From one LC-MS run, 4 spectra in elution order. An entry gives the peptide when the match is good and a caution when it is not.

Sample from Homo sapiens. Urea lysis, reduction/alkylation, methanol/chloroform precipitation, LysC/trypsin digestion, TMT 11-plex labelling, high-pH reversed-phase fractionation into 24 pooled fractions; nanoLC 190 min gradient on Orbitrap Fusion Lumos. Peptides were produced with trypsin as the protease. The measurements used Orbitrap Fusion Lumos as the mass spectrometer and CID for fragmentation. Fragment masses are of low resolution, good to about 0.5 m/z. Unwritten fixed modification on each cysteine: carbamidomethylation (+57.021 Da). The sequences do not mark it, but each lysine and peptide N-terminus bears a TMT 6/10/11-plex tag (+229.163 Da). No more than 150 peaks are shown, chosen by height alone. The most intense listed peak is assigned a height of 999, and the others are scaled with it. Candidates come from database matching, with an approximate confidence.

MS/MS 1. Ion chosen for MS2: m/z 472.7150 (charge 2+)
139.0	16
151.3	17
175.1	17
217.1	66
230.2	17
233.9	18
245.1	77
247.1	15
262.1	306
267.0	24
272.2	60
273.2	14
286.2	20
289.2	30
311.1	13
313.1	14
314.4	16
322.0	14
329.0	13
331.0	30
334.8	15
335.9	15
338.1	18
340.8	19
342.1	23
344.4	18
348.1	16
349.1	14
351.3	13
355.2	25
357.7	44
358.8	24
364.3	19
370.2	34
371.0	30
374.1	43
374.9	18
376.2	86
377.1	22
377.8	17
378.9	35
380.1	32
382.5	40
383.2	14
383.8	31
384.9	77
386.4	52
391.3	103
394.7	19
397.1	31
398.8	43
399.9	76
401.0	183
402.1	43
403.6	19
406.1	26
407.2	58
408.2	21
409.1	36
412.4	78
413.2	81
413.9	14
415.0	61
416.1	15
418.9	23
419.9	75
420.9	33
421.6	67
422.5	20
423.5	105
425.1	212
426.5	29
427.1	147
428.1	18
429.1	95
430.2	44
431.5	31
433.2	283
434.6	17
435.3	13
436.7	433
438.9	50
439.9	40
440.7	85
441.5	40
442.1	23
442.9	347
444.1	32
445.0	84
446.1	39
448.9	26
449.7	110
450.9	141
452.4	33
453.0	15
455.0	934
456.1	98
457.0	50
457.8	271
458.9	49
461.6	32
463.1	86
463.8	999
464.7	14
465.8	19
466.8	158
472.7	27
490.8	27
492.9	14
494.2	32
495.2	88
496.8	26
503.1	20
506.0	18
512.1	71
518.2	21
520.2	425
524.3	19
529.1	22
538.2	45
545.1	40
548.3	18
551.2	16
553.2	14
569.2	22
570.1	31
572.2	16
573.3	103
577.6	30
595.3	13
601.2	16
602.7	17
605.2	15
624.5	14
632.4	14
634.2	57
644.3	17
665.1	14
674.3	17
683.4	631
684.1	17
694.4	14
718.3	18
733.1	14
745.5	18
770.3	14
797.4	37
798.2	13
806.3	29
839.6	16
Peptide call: unidentified

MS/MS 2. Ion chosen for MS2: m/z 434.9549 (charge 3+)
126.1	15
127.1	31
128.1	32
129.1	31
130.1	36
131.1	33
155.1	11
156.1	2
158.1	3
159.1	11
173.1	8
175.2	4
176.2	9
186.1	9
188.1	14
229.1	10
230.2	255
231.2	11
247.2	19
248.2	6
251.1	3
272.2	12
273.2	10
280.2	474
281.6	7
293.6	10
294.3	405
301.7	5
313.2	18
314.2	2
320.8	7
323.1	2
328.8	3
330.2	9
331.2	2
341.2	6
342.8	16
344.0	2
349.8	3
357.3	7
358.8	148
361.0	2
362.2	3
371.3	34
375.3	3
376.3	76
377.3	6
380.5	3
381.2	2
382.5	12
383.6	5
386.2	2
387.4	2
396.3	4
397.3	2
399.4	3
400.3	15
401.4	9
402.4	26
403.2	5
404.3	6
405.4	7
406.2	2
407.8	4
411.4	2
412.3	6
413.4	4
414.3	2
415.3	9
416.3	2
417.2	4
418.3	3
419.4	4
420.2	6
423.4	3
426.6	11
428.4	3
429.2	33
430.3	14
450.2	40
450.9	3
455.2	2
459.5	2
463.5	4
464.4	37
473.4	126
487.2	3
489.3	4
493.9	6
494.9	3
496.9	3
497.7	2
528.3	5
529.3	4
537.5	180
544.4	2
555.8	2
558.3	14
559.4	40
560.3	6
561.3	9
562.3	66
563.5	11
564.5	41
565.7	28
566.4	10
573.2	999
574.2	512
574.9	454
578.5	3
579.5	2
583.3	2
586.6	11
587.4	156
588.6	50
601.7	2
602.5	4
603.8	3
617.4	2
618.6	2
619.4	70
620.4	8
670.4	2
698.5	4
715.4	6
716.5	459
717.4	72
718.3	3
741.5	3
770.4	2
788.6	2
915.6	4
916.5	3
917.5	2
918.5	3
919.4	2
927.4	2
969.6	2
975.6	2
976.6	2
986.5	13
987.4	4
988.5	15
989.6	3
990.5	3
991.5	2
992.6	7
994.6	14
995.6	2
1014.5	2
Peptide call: no reliable match

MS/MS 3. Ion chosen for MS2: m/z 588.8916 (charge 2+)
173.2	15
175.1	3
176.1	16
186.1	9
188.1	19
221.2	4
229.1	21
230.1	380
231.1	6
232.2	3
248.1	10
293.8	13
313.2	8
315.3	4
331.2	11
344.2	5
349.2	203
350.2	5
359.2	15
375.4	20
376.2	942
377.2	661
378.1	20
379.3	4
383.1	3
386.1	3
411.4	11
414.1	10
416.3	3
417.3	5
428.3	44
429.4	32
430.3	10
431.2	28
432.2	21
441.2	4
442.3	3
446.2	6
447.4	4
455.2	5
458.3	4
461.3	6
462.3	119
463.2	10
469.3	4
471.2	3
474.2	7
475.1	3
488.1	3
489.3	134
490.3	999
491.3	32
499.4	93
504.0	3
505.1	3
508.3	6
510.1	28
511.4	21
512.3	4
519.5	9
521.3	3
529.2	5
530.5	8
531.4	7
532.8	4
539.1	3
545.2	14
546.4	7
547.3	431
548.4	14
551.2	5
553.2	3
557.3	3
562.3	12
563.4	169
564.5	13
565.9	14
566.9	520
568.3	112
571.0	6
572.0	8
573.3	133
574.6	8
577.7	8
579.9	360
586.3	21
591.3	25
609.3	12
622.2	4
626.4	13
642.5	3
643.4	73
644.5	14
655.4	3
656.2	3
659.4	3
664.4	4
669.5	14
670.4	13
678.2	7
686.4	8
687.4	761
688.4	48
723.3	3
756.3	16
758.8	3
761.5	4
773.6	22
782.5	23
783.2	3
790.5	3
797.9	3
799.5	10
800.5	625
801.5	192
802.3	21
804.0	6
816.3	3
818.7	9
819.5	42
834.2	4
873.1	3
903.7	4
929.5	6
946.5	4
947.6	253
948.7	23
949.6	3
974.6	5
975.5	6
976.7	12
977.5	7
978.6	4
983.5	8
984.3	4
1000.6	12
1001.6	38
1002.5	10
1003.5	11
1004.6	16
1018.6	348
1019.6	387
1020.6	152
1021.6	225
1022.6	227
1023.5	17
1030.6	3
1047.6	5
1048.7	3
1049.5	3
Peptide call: not identified

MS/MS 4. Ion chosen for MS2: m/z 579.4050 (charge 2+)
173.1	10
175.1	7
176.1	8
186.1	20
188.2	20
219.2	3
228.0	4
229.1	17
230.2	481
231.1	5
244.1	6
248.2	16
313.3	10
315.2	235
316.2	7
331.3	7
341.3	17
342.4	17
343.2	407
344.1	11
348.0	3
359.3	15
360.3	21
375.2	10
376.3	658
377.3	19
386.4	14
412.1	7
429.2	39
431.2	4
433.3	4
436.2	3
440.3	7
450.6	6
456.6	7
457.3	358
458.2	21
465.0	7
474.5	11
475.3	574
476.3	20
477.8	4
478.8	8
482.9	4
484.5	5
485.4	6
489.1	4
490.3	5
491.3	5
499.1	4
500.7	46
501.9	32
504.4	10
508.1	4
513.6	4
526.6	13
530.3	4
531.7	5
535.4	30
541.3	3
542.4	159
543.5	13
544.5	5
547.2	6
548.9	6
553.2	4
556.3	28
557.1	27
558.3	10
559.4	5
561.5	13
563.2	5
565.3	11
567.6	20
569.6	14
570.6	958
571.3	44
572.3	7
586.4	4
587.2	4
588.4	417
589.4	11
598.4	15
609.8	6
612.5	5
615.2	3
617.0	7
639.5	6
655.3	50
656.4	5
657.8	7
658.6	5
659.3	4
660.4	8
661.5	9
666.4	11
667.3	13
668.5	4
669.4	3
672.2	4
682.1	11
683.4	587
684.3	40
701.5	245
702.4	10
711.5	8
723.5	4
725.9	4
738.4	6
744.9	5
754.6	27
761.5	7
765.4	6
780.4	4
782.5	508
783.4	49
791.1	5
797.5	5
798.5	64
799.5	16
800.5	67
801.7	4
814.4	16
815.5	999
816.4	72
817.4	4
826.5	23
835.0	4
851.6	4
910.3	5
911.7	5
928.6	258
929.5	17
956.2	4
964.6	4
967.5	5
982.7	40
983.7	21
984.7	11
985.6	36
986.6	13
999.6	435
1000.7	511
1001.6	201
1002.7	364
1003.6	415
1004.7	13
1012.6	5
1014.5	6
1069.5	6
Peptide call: LAGVLVK
Posterior probability: 0.60
Lower-ranked matches: none close
Explained peaks: 376.3 is y1, 475.3 is y2, 588.4 is y3, 815.5 is y6, 343.2 is b1, 683.4 is b5, 782.5 is b6, 457.3 is y2-H2O, 571.3 is y3-NH3, 798.5 is y6-NH3, 315.2 is a1, 542.4 is a4, 655.3 is a5, 754.6 is a6, 570.6 is p-H2O++, 377.3 is y1 13C, 476.3 is y2 13C, 572.3 is y3-NH3 13C, 589.4 is y3 13C, 684.3 is b5 13C, 783.4 is b6 13C, 799.5 is y6-NH3 13C, 816.4 is y6 13C